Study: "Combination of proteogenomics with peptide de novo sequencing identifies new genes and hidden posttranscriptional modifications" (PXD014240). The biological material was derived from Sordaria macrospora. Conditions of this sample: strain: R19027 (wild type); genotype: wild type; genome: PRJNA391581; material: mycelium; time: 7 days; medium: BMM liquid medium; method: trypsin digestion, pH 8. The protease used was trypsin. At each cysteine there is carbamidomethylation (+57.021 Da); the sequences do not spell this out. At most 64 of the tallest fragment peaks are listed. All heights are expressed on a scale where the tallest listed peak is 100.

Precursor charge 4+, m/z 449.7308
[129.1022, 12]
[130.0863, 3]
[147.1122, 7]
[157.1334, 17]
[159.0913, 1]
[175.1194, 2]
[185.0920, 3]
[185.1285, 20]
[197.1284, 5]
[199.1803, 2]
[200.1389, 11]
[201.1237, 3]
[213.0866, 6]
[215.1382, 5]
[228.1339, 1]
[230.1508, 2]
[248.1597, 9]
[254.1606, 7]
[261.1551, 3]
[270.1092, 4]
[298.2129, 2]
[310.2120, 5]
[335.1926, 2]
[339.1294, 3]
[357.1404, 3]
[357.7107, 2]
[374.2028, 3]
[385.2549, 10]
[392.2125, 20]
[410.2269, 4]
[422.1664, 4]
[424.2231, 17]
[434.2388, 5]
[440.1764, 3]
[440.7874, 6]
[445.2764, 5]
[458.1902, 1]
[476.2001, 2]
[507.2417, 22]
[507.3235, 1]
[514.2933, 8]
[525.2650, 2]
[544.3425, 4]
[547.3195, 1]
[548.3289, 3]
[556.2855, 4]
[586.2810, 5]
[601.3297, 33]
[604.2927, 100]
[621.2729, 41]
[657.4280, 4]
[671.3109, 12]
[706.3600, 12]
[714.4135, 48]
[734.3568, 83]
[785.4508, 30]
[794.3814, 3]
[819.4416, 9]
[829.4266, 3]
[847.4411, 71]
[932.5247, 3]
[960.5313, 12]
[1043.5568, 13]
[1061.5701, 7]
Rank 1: RPHDDILITMPDGSTK (very strong, 99%)
Chemical formula: C76H126N22O26S
Monoisotopic mass: 1794.8934 Da
Precursor mass error: +0.4 ppm
Share of listed intensity explained: 65%
Protein match: threonine--tRNA ligase (SMACR_03505, A0A8S8ZFC1)
Location: 74-89
Species: Sordaria macrospora
Precursor neutral mass: 1794.894 Da
Assigned peaks:
  147.1122 y1
  248.1597 y2
  335.1926 y3
  392.2125 y4
  507.2417 y5
  604.2927 y6
  254.1606 b2
  621.2729 b5
  734.3568 b6
  847.4411 b7
  424.2231 b7 2+
  960.5313 b8
  1061.5701 b9
  129.1022 y1-H2O
  130.0863 y1-NH3
  230.1508 y2-H2O
  374.2028 y4-H2O
  586.2810 y6-H2O
  829.4266 b7-H2O
  1043.5568 b9-H2O
  706.3600 a6
  819.4416 a7
  932.5247 a8
  185.0920 int(PD-CO)
  197.1284 int(IT-H2O)
  213.0866 int(PD)
  215.1382 int(IT)
  270.1092 int(PDG)
  357.1404 int(PDGS)
  458.1902 int(PDGST)
Probable co-eluting peptide: IALSEPLR (2+), giving y1 175.1194, b2 185.1285, b3 298.2129, y3 385.2549, y5 601.3297, y6 714.4135, y7 785.4508